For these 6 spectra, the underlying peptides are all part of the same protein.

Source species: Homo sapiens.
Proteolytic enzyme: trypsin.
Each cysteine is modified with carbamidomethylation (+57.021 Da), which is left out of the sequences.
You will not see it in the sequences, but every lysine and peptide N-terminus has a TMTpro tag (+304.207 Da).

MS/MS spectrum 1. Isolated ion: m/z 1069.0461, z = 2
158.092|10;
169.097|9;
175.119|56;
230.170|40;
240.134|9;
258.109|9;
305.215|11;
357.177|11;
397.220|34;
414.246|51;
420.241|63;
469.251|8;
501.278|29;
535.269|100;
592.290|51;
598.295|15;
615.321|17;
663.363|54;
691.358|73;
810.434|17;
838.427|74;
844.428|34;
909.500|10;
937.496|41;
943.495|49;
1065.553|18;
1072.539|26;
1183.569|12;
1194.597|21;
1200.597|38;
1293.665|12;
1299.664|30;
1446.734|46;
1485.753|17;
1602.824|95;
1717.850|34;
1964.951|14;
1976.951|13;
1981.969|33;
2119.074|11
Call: DDGVFVQEVTQNSPAAR
Reliability: very high
Assigned peaks: 535.269 (b2); 1602.824 (y15); 838.427 (b5); 691.358 (b4); 420.241 (b1); 175.119 (y1); 663.363 (a4); 414.246 (y4); 592.290 (b3); 943.495 (y9); 1446.734 (y13); 937.496 (b6); 1200.597 (y11); 1717.850 (y16); 397.220 (y4-NH3); 844.428 (y8); 1299.664 (y12); 501.278 (y5); 1072.539 (y10); 1194.597 (b8); 1065.553 (b7); 615.321 (y6); 810.434 (a5); 598.295 (y6-NH3); 1183.569 (y11-NH3); 1293.665 (b9); 305.215 (intact tag); 357.177 (int(VQE)); 909.500 (a6); 158.092 (y1-NH3); 240.134 (int(PAA)); 169.097 (int(PA)); 258.109 (int(QE))

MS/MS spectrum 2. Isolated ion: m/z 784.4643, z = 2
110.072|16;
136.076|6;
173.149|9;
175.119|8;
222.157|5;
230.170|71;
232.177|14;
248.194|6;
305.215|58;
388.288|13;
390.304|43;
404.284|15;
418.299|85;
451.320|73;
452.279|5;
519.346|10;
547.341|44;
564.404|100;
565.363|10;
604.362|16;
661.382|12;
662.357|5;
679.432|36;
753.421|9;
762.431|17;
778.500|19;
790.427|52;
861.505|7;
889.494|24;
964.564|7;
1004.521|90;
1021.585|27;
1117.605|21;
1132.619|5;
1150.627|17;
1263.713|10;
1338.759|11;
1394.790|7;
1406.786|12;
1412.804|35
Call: LEGGEVDLK
Reliability: very high
Assigned peaks: 564.404 (y2); 1004.521 (b7); 418.299 (b1); 451.320 (y1); 305.215 (intact tag); 790.427 (b5); 547.341 (b2); 390.304 (a1); 679.432 (y3); 1021.585 (y7); 889.494 (b6); 1117.605 (b8); 778.500 (y4); 1150.627 (y8); 762.431 (a5); 604.362 (b3); 661.382 (b4); 519.346 (a2); 964.564 (y6); 861.505 (a6); 1132.619 (y8-H2O)

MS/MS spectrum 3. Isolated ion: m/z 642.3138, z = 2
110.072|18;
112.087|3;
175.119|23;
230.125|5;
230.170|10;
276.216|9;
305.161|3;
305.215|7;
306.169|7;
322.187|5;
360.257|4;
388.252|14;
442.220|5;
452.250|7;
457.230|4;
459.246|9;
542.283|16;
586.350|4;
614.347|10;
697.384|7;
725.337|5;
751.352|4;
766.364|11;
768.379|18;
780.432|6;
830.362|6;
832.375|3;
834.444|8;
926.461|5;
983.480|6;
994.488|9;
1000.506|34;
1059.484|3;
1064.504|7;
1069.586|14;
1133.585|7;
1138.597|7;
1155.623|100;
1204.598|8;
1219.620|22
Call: M[+15.9949]PEM[+15.9949]HFR
Reliability: very high
Assigned peaks: 175.119 (y1); 110.072 (imm H); 768.379 (y6-CH4SO); 542.283 (y4-CH4SO); 614.347 (b3-CH4SO); 459.246 (y3); 452.250 (b1); 305.215 (intact tag); 442.220 (y3-NH3); 322.187 (y2); 832.375 (y6); 305.161 (y2-NH3); 112.087 (imm R-NH3)

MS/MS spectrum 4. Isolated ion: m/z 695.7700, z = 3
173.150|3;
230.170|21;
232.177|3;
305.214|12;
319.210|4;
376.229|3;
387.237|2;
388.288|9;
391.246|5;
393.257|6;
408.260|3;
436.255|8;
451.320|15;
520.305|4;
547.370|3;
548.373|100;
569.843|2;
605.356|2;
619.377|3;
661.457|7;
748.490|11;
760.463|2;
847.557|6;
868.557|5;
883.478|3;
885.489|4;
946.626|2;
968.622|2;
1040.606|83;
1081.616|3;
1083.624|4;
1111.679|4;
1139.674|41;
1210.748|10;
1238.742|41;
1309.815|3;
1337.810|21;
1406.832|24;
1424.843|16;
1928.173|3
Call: MKGDVVVSLPK
Reliability: very high
Assigned peaks: 548.373 (y2); 1040.606 (b4); 1238.742 (b6); 1139.674 (b5); 1406.832 (b8-H2O); 1337.810 (b7); 1424.843 (b8); 451.320 (y1); 305.214 (intact tag); 748.490 (y4); 1210.748 (a6); 436.255 (b1); 661.457 (y3); 847.557 (y5); 868.557 (b2); 1111.679 (a5); 1309.815 (a7); 408.260 (a1); 946.626 (y6); 760.463 (b9-H2O^2); 605.356 (int(KGD))

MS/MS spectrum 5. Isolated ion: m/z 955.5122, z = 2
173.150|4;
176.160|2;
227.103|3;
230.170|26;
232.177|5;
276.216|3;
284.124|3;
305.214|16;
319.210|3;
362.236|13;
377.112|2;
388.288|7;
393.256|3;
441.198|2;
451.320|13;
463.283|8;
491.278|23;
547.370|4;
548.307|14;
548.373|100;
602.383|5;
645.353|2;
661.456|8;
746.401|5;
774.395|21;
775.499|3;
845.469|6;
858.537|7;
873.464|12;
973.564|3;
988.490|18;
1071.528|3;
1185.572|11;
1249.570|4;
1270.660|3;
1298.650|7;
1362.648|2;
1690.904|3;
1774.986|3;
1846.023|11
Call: GEGPEVDM[+15.9949]NLPK
Reliability: very high
Assigned peaks: 548.373 (y2); 491.278 (b2); 774.395 (b5); 988.490 (b7); 305.214 (intact tag); 362.236 (b1); 451.320 (y1); 873.464 (b6); 1185.572 (b9-CH4SO); 661.456 (y3); 463.283 (a2); 1298.650 (b10-CH4SO); 858.537 (y5-CH4SO); 845.469 (a6); 746.401 (a5); 1249.570 (b9); 973.564 (y6-CH4SO); 227.103 (int(PE)); 775.499 (y4); 1071.528 (b8-CH4SO); 284.124 (int(EGP)); 441.198 (int(PEVD)); 377.112 (int(DM[+15.9949]N)); 1362.648 (b10); 645.353 (b4)

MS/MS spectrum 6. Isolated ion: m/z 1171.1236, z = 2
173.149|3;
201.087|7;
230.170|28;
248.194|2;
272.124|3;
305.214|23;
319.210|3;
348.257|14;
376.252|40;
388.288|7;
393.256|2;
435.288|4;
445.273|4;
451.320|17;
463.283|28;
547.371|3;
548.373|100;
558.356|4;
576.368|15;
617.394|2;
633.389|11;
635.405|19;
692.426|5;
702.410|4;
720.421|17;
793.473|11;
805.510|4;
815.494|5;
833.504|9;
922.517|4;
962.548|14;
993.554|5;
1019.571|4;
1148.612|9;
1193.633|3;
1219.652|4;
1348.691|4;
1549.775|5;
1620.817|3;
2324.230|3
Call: ASLGSLEGEAEAEASSPK
Reliability: very high
Assigned peaks: 548.373 (y2); 376.252 (b1); 463.283 (b2); 305.214 (intact tag); 635.405 (y3); 451.320 (y1); 720.421 (b5); 576.368 (b3); 348.257 (a1); 962.548 (b7); 793.473 (y5); 633.389 (b4); 1148.612 (b9); 833.504 (b6); 201.087 (int(EA)); 815.494 (b6-H2O); 993.554 (y7); 692.426 (a5); 922.517 (y6); 702.410 (b5-H2O); 558.356 (b3-H2O); 1219.652 (b10); 1019.571 (b8); 1348.691 (b11); 435.288 (a2); 445.273 (b2-H2O); 805.510 (a6); 1193.633 (y9); 272.124 (int(AEA)); 617.394 (y3-H2O)

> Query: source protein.
Neuroblast differentiation-associated protein AHNAK (AHNAK, Q09666).